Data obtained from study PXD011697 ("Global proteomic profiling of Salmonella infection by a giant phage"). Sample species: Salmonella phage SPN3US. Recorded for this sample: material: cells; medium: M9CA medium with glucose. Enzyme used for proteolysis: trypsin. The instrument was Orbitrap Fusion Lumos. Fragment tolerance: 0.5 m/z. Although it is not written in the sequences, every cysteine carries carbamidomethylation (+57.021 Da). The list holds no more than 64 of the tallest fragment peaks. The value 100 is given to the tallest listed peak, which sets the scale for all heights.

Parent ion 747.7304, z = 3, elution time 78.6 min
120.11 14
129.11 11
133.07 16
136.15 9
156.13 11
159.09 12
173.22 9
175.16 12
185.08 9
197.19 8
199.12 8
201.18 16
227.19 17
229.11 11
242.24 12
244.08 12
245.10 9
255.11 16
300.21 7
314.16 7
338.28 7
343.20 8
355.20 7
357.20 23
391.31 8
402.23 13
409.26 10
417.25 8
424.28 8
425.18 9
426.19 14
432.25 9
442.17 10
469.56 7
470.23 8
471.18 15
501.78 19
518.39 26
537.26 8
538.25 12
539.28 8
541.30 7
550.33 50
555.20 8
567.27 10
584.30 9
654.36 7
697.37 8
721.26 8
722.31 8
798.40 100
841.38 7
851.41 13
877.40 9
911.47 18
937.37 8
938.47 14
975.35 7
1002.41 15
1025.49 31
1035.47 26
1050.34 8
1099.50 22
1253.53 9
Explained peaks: 175.16 is y1+; 1002.41 is y9+; 501.78 is y9++; 1099.50 is y10+; 550.33 is y10++; 242.24 is b2+; 355.20 is b3+; 426.19 is b4+; 555.20 is b5+; 654.36 is b6+; 697.37 is b13++; 541.30 is y10-H2O++; 338.28 is b3-NH3+; 409.26 is b4-NH3+; 537.26 is b5-H2O+; 538.25 is b5-NH3+; 851.41 is b8-H2O+; 975.35 is b18-H2O++; 1025.49 is b19-H2O++; 841.38 is a8+
What it could be:
1. QLLAEVQSICPPGVTIM(+15.99)NVR (prob. 0.90)
Modifications: oxidation on M17; Mass error: +1.6 ppm; Cleavages seen: 9 of 19; Residues the ladder does not order: Q1-L2, Q7-C10, P12-G13, V14-V19